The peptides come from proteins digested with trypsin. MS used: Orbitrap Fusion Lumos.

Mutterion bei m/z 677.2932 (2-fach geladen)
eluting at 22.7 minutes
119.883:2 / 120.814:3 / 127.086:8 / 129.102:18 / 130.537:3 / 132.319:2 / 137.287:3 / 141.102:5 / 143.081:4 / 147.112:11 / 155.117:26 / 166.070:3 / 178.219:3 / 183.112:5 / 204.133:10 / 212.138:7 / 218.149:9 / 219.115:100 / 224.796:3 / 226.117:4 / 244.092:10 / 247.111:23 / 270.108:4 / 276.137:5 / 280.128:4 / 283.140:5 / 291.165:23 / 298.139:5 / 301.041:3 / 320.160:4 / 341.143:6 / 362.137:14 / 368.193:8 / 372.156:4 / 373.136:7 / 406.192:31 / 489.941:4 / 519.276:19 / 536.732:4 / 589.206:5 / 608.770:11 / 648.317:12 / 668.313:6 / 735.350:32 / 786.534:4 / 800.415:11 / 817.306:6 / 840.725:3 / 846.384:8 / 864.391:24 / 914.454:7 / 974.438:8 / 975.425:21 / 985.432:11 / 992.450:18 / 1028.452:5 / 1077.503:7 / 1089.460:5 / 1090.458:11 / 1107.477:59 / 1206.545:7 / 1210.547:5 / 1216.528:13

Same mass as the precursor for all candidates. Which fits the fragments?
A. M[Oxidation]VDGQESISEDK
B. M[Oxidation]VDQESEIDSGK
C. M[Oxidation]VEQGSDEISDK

B, that is, M[Oxidation]VDQESEIDSGK.

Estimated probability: 0.99
Peak identities: {"a2": 219.115, "y10": 1107.477, "y7": 735.350, "y4": 406.192, "y8": 864.391, "y3": 291.165, "b2": 247.111, "y9-NH3": 975.425, "y5": 519.276, "y1-H2O": 129.102, "y9": 992.450, "b3": 362.137, "y6": 648.317, "y1": 147.112, "y10-NH3": 1090.458, "int(DQ)": 244.092, "y2": 204.133, "y9-H2O": 974.438, "y8-H2O": 846.384, "int(DQE)": 373.136, "y11": 1206.545, "b7-H2O": 817.306, "b2-CH4SO": 183.112, "b3-CH4SO": 298.139, "y10-H2O": 1089.460}